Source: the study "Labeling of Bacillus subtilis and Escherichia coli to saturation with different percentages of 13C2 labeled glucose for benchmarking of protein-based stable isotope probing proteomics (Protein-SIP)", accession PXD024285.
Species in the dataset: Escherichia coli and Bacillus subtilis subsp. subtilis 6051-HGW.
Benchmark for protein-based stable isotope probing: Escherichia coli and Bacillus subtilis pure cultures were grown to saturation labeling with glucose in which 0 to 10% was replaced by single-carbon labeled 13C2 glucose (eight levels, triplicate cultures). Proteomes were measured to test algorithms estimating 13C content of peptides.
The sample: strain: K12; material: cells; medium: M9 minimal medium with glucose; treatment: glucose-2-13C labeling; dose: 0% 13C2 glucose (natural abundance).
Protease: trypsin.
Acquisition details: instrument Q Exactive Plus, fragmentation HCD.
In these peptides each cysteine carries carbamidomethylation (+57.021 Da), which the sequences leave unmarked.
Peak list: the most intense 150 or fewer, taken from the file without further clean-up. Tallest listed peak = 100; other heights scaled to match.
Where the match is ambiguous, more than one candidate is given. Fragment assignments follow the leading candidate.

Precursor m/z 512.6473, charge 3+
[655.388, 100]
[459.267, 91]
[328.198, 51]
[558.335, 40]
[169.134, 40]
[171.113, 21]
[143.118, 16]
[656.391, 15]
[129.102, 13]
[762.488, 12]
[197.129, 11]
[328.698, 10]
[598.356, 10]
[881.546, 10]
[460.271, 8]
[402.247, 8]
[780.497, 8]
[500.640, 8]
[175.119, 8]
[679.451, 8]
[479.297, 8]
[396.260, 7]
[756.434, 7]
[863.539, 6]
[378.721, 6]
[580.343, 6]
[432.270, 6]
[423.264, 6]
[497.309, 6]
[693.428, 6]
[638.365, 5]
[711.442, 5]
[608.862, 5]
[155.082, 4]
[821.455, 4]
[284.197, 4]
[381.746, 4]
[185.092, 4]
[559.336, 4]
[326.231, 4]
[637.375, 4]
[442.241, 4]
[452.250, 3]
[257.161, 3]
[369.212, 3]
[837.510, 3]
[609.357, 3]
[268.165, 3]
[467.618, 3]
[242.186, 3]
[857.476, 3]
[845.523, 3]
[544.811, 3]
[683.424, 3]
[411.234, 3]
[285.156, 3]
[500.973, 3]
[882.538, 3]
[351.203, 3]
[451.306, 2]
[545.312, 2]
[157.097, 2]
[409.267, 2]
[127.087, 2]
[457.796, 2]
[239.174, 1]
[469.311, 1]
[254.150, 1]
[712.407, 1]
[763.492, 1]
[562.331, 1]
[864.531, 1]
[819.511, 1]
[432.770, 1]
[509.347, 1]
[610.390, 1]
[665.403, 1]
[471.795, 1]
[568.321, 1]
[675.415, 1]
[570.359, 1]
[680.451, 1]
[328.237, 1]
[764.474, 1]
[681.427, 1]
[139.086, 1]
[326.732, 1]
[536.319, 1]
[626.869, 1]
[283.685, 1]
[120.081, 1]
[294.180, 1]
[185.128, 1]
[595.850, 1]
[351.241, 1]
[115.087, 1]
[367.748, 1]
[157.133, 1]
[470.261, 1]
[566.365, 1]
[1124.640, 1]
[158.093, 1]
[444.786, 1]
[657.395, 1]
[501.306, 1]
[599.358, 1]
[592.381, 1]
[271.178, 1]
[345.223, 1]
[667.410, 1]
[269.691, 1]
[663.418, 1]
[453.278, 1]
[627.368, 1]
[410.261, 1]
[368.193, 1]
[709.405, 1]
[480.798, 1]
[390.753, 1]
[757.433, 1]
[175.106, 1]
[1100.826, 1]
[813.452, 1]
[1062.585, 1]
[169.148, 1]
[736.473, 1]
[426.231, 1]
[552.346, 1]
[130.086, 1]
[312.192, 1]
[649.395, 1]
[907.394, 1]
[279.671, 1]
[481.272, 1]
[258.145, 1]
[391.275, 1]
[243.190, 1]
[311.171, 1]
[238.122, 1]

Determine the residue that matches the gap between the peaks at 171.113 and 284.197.
For a gap of 113.084, the match is leucine or isoleucine (L/I), with residue mass 113.084.

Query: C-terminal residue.
Residue: arginine (R).

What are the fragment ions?
175.119 = y1, 345.223 = y3, 402.247 = y4, 459.267 = y5, 558.335 = y6, 279.671 = y6^2, 655.388 = y7, 328.198 = y7^2, 756.434 = y8, 378.721 = y8^2, 857.476 = y9, 1124.640 = y12, 626.869 = y13^2, 171.113 = b2, 284.197 = b3, 469.311 = b5, 566.365 = b6, 283.685 = b6^2, 679.451 = b7, 780.497 = b8, 390.753 = b8^2, 881.546 = b9, 158.093 = y1-17, 271.178 = y2-17, 442.241 = y5-17, 638.365 = y7-17, 451.306 = b5-18, 762.488 = b8-18, 381.746 = b8-18^2, 863.539 = b9-18, 432.270 = b9-18^2, 480.798 = b10-18^2, 143.118 = a2, 127.087 = int. GP-28, 129.102 = int. VG-28, 155.082 = int. GP, 157.097 = int. VG, 157.133 = int. AI-28, 169.134 = int. PV-28, 185.128 = int. AI, 197.129 = int. PV, 242.186 = int. IK, 254.150 = int. PVG, 268.165 = int. GPL, 285.156 = int. GGGI, 294.180 = int. PLT-18, 311.171 = int. PVGG, 312.192 = int. PLT, 368.193 = int. PVGGG, 369.212 = int. GPLT, 396.260 = int. IKGP, 609.357 = int. PLTTPV, 243.190 = int. IK isotope, 328.698 = y7^2 isotope, 432.770 = b9-18^2 isotope, 460.271 = y5 isotope, 559.336 = y6 isotope, 627.368 = y13^2 isotope, 656.391 = y7 isotope, 657.395 = y7 2nd isotope, 680.451 = b7 isotope, 757.433 = y8 isotope, 763.492 = b8-18 isotope

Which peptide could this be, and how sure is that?
#1 VAIKGPLTTPVGGGIR (99%)